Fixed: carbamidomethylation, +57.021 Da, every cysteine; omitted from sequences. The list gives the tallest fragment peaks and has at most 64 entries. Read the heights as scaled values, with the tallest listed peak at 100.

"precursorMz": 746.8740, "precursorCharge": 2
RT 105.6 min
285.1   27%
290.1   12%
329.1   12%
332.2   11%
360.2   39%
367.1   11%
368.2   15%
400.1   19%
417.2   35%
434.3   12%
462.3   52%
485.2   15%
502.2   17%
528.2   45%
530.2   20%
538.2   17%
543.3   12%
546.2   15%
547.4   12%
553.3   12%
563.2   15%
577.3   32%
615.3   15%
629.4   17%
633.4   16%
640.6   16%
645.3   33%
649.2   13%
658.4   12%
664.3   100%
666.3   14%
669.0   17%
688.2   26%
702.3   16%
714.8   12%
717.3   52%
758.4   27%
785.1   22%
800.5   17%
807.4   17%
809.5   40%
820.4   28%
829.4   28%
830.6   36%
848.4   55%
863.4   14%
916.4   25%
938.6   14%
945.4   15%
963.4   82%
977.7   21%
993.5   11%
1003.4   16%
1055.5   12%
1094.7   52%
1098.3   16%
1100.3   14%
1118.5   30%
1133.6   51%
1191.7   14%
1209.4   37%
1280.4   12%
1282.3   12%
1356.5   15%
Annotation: 462.3: y4, 577.3: y5, 664.3: y6, 368.2: y7++, 848.4: y8, 963.4: y9, 1133.6: y11, 1280.4: y12, 360.2: b3, 417.2: b4, 530.2: b5, 645.3: b6, 758.4: b7, 829.4: b8, 916.4: b9, 1118.5: b11, 332.2: a3, 502.2: a5
Leading candidate: VIM(ox)GLDLASDSAER
Confidence: 99%
Mods: oxidation on M3; Calculated monoisotopic mass: 1491.7239 Da; Precursor mass error: +6.4 ppm; Matched intensity: 43%; Measured neutral mass: 1491.733 Da; Residues the ladder does not order: V1-I2, A12-R14

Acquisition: The material is from Leishmania donovani. Digestion enzyme: trypsin. The experiment used LTQ Orbitrap Velos as its mass spectrometer. Fragment m/z values are accurate only to about 0.5.